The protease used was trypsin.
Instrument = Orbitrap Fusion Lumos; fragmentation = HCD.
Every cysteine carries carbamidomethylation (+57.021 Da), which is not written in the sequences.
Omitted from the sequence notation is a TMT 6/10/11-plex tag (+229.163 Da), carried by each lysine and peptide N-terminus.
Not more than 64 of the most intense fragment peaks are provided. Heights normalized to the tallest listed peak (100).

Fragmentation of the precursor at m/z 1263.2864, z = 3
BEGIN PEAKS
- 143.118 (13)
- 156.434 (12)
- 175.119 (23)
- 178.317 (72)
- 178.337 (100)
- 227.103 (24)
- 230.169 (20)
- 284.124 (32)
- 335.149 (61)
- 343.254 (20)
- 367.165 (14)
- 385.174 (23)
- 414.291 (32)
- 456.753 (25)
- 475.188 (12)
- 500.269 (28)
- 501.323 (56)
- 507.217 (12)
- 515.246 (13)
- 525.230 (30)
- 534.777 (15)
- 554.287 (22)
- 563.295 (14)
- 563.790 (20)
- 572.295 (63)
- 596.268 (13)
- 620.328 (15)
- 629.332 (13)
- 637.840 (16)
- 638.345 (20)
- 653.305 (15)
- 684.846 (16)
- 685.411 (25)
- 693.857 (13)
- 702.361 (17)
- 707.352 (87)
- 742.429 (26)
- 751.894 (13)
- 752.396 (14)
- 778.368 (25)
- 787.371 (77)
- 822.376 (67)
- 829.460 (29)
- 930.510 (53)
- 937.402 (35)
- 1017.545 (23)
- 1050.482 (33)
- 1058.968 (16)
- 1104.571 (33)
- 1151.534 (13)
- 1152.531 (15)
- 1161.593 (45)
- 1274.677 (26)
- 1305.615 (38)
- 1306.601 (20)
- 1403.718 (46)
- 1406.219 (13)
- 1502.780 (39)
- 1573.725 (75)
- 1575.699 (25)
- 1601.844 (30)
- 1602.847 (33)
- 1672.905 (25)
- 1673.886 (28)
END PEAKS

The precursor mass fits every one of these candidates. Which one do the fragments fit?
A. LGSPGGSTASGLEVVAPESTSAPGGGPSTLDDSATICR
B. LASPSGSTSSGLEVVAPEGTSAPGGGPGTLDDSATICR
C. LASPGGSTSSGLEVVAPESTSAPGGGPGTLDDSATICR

Choose B, LASPSGSTSSGLEVVAPEGTSAPGGGPGTLDDSATICR. Matches (b and y ions) = 9 for A, 26 for B and 15 for C.

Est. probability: 0.99
Explained peaks: 175.119 is y1+; 227.103 is internal PE; 230.169 is whole tag; 284.124 is internal PEG; 335.149 is y2+; 343.254 is b1+; 385.174 is internal PEGT; 414.291 is b2+; 501.323 is b3+; 596.268 is y11-NH3++; 653.305 is y12++; 685.411 is b5+; 707.352 is y6+; 742.429 is b6+; 778.368 is y16-H2O++; 787.371 is y16++; 822.376 is y7+; 829.460 is b7+; 930.510 is b8+; 937.402 is y8+; 1017.545 is b9+; 1050.482 is y9+; 1104.571 is b10+; 1151.534 is y10+; 1152.531 is y10+ isotope; 1161.593 is b11+; 1274.677 is b12+; 1305.615 is y12+; 1403.718 is b13+; 1502.780 is b14+; 1573.725 is y16+; 1601.844 is b15+; 1602.847 is b15+ isotope; 1672.905 is b16+